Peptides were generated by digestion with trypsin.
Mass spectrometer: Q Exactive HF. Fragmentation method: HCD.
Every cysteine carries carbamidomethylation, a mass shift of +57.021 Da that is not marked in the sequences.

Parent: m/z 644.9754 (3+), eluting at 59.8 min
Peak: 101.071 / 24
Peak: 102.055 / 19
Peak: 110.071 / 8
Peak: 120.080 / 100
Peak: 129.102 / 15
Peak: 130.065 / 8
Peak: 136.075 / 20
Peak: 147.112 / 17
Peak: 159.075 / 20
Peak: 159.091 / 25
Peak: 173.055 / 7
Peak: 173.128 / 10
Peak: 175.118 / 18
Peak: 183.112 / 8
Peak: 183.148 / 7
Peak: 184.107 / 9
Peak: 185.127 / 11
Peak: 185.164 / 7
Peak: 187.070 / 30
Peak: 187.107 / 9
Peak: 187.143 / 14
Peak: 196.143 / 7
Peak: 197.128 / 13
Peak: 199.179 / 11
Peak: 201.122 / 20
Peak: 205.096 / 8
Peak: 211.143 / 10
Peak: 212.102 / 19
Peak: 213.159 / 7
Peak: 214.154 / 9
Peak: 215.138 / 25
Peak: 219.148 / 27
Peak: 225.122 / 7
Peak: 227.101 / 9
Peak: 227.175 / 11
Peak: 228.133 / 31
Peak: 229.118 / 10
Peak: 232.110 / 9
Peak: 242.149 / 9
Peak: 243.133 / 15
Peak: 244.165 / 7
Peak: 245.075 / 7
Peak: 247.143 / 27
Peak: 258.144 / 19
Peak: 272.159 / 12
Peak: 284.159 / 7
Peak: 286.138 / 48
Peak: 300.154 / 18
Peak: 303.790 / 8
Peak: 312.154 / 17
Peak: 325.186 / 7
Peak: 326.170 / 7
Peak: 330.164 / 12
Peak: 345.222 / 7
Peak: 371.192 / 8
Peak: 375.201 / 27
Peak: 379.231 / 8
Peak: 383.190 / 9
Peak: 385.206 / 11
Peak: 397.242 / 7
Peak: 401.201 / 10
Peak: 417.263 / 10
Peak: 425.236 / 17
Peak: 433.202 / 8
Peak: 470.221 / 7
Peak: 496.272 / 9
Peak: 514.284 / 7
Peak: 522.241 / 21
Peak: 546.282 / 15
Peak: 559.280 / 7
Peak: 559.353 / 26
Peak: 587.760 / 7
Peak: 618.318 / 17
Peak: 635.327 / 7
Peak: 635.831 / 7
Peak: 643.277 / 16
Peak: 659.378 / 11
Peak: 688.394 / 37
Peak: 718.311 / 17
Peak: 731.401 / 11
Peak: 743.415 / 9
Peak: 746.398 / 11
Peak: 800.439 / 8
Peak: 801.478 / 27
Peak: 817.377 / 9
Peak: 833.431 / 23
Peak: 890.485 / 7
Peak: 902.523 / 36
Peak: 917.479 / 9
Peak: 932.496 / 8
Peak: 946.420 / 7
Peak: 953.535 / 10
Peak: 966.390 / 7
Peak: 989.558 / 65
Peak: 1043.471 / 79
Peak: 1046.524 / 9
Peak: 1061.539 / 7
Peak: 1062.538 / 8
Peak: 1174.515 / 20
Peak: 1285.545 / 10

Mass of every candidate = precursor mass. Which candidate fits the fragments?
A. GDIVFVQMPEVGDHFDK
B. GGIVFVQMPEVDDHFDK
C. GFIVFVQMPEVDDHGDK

A
Matched ions (b and y): 11 for A, 2 for B and 2 for C.

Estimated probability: 99%
Peak labels: 101.071 (imm Q), 102.055 (imm E), 110.071 (imm H), 120.080 (imm F), 129.102 (y1-H2O), 147.112 (y1), 173.055 (b2), 258.144 (a3), 286.138 (b3), 326.170 (internal PEV), 375.201 (internal FVQ), 383.190 (internal PEVG), 385.206 (b4), 522.241 (y9++), 587.760 (y10++), 643.277 (y5-H2O), 718.311 (y6), 817.377 (y7), 946.420 (y8), 1043.471 (y9), 1174.515 (y10), 1285.545 (y11-NH3)